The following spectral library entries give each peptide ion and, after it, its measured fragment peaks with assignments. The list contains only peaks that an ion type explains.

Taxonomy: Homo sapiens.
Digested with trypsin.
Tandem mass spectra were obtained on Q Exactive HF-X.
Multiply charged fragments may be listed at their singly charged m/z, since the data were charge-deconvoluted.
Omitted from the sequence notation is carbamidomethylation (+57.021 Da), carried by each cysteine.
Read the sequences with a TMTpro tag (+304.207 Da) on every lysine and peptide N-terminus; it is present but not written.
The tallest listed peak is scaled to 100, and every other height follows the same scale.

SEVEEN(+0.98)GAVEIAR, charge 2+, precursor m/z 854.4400
112.087, 3 imm(R-NH3)
157.109, 3 y1-H2O
158.093, 4 y1-NH3
175.119, 30 y1
228.134, 2 internal-GAV
229.119, 4 internal-EV
229.130, 5 y2-NH3
246.156, 5 y2
305.214, 7 tag ion
342.215, 2 y3-NH3
357.177, 3 internal-GAVE
359.240, 17 y3
364.252, 2 a1
392.247, 7 b1
488.283, 4 y4
493.296, 3 a2
521.290, 12 b2
587.352, 2 y5
620.358, 11 b3
658.389, 2 y6
698.385, 2 y7-NH3
715.410, 100 y7
749.401, 9 b4
812.427, 2 y8-H2O
813.412, 2 y8-NH3
830.438, 11 y8
845.429, 2 prec-H2O++
878.446, 4 b5
959.480, 13 y9
993.472, 12 b6
1050.493, 12 b7
1088.523, 7 y10
1093.535, 2 a8
1121.530, 11 b8
1187.591, 13 y11
1220.599, 4 b9
1316.637, 7 y12
1349.644, 7 b10
1707.873, 76 prec
Reliability: firm

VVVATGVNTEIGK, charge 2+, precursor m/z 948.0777
216.098, 4 internal-NT
305.214, 38 tag ion
376.288, 37 a1
404.283, 100 b1
451.320, 41 y1
475.357, 7 a2
503.352, 80 b2
508.342, 70 y2
574.425, 8 a3
602.420, 65 b3
621.426, 35 y3
673.457, 42 b4
750.469, 15 y4
774.508, 15 b5
813.516, 7 b6-H2O
831.527, 20 b6
851.517, 18 y5
902.602, 6 a7
930.595, 20 b7
965.560, 23 y6
1044.638, 10 b8
1064.631, 5 y7
1121.652, 19 y8
1145.684, 6 b9
1222.698, 17 y9
1256.714, 7 b10-H2O
1274.727, 18 b10
1293.734, 19 y10
1387.814, 7 b11
1392.804, 12 y11
1491.872, 12 y12
Reliability: firm

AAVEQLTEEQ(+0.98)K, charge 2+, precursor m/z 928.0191
258.109, 5 internal-EQ
305.215, 60 tag ion
348.257, 27 a1
376.252, 100 b1
447.289, 98 b2
451.321, 87 y1
518.363, 14 a3
546.359, 77 b3
562.352, 6 y2-H2O
580.363, 46 y2
647.404, 8 a4
675.401, 66 b4
691.395, 7 y3-H2O
709.406, 43 y3
775.465, 13 a5
803.460, 94 b5
820.438, 9 y4-H2O
838.450, 31 y4
888.547, 9 a6
916.544, 54 b6
939.497, 25 y5
999.580, 10 b7-H2O
1017.592, 27 b7
1052.581, 35 y6
1128.624, 10 b8-H2O
1146.632, 32 b8
1163.617, 14 y7-NH3
1180.639, 21 y7
1275.677, 36 b9
1292.667, 6 y8-NH3
1309.684, 30 y8
Reliability: firm

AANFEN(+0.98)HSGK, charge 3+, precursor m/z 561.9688
110.072, 100 imm(H)
120.081, 49 imm(F)
186.088, 4 internal-AN
207.088, 6 internal-HS-H2O
225.098, 31 internal-HS
253.093, 6 internal-N(+0.98)H
305.214, 19 tag ion
348.257, 6 a1
376.252, 29 b1
447.289, 22 b2
451.321, 18 y1
508.342, 40 y2
533.337, 4 a3
577.364, 4 y3-H2O
595.375, 81 y3
680.406, 16 a4
708.401, 25 b4
714.422, 4 y4-H2O
732.433, 24 y4
829.450, 7 y5-H2O
837.444, 12 b5
847.461, 4 y5
848.461, 4 y5 iso1
952.471, 10 b6
Reliability: firm

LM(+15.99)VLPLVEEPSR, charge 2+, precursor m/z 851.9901
158.093, 13 y1-NH3
175.119, 78 y1
305.214, 33 tag ion
310.213, 8 internal-VLP
342.177, 24 y3-NH3
359.204, 77 y3
390.304, 47 a1
418.299, 100 b1
488.247, 42 y4
501.337, 21 b2-CH4SO
565.335, 20 b2
568.298, 10 internal-PLVEE
600.405, 29 b3-CH4SO
664.403, 20 b3
713.489, 41 b4-CH4SO
777.488, 24 b4
926.495, 62 y8
1039.580, 26 y9
1138.648, 27 y10
1221.685, 53 y11-CH4SO
1510.848, 13 b11-H2O
Reliability: firm